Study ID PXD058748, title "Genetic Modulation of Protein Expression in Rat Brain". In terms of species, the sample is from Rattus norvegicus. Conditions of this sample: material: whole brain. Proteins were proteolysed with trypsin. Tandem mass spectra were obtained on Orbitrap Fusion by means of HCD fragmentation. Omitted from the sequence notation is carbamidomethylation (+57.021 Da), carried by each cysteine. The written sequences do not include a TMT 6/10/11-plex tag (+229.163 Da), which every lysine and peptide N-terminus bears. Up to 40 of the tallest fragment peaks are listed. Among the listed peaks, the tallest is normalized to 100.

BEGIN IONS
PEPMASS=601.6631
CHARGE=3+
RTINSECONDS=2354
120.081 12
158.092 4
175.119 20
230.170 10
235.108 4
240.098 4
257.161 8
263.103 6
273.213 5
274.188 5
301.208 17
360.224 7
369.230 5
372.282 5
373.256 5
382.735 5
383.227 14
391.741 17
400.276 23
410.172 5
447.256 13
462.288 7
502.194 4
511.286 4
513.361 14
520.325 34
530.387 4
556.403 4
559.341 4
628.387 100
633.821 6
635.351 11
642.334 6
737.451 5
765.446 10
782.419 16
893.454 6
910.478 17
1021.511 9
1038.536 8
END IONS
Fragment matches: 120.08: immonium F, 158.09: y1-NH3, 175.12: y1, 230.17: cleaved tag, 235.11: int(FD-CO), 257.16: y2-NH3, 263.10: int(FD), 273.21: a1, 274.19: y2, 301.21: b1, 372.28: a2, 373.26: y3, 383.23: b5(2+), 400.28: b2, 410.17: int(FDF), 447.26: b6(2+), 511.29: b7(2+), 513.36: b3, 520.33: y4, 628.39: b4, 633.82: b9-NH3(2+), 635.35: y5, 642.33: b9(2+), 737.45: a5, 765.45: b5, 782.42: y6, 893.45: y7-NH3, 910.48: y7, 1021.51: y8-NH3, 1038.54: y8
Potential peptides:
1) AVLDHQQFDFVVR (almost certain, 99%)
Mods: only the fixed ones | Formula: C80[13C]4H128N21[15N]O22 | Monoisotopic mass: 1801.9678 Da | Error: -0.2 ppm | Matched intensity: 87% | Bonds covered: 12 of 12 | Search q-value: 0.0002 | Species: Rattus norvegicus | Residues the ladder does not order: none